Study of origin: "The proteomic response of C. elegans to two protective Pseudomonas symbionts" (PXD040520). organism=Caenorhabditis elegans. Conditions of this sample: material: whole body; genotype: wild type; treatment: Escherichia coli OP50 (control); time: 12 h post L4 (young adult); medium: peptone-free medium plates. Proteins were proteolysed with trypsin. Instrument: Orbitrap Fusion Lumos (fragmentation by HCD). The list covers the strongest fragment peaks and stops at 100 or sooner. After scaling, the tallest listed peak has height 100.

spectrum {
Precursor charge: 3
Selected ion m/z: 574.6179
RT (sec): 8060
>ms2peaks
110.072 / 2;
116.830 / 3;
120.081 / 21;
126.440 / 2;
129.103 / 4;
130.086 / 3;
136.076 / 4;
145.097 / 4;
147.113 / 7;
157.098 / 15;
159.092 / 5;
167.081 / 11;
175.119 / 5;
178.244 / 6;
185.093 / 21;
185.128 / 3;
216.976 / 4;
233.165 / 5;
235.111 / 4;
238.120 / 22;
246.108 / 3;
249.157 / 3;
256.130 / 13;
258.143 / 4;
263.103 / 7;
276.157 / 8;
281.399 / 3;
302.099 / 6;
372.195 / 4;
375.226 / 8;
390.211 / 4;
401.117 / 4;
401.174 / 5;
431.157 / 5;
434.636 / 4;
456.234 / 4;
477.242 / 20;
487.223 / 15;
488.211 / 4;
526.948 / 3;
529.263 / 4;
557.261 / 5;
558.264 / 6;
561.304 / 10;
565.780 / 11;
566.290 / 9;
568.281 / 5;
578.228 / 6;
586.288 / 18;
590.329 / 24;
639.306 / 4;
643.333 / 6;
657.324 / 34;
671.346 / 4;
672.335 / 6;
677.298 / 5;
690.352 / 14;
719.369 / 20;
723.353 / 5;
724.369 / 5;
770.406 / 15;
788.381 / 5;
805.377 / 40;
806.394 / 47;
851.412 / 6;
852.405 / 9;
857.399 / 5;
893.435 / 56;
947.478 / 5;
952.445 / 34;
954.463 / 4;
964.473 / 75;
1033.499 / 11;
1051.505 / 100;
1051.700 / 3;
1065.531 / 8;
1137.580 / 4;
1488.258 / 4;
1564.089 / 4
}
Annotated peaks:
m/z 147.113: y1 +K
m/z 276.157: y2 +E
m/z 375.226: y3 +V
m/z 561.304: y4 +W
m/z 690.352: y5 +E
m/z 805.377: y6 +D
m/z 952.445: y7 +F
m/z 1065.531: y8 +L
m/z 487.223: b5
m/z 586.288: b6 +V
m/z 657.324: b7 +A
m/z 770.406: b8 +L
m/z 788.381: b14(2+)
m/z 129.103: y1-H2O
m/z 130.086: y1-NH3
m/z 258.143: y2-H2O
m/z 672.335: y5-H2O
m/z 235.111: b5-H2O(2+)
m/z 568.281: b6-H2O
m/z 639.306: b7-H2O
m/z 302.099: int(DDA)
m/z 431.157: int(DEW)
m/z 578.228: int(FDEW)
m/z 120.081: Imm-F
m/z 159.092: Imm-W
Possible peptides:
1. GKDDAVALFDEWVEK, 99%
PTMs: none
Chemical formula: C78H116N18O26
Calculated mass: 1720.8308 Da
Mass error: +0.6 ppm
Explained intensity: 32%
Species: Caenorhabditis elegans
Stretches of unproven order: G1-A5